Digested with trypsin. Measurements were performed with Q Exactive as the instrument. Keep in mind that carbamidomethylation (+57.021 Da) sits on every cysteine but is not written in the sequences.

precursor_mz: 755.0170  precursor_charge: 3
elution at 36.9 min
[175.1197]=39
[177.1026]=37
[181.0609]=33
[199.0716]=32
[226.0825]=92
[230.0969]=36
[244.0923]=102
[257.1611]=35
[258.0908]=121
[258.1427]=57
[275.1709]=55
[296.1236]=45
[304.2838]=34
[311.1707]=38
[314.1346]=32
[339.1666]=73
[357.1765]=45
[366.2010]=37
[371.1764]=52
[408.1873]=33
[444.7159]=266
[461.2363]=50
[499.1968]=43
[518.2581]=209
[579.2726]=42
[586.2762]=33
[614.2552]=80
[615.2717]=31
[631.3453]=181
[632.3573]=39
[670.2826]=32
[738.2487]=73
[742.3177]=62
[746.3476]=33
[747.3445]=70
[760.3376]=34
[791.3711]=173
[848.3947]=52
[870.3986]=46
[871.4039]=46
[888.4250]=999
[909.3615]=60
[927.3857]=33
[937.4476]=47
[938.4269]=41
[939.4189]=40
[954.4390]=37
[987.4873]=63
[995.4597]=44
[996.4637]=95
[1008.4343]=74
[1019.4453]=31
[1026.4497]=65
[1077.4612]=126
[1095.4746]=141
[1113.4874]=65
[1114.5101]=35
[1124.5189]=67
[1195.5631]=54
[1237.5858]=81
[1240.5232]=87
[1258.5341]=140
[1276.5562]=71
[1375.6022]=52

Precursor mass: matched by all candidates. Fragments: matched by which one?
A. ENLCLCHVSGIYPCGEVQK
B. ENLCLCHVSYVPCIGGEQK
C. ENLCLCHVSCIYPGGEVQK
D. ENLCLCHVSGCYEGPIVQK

Answer: B
Count the b and y ions that match: 7 for A, 16 for B, 7 for C and 7 for D.

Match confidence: 99%
Annotation:
b2-H2O	226.0825
internal-PC-CO	230.0969
b2	244.0923
y2-H2O	257.1611
internal-PC	258.0908
y2-NH3	258.1427
y2	275.1709
b3-H2O	339.1666
b3	357.1765
internal-PCI	371.1764
y8(2+)	444.7159
y4	461.2363
b4-H2O	499.1968
y5	518.2581
y6	631.3453
y7	791.3711
y8-NH3	871.4039
y8	888.4250
b7-H2O	909.3615
b7	927.3857
y9	987.4873
b8-H2O	1008.4343
b8	1026.4497
b9-H2O	1095.4746
b9	1113.4874
y11	1237.5858
b10-H2O	1258.5341
b10	1276.5562
b11	1375.6022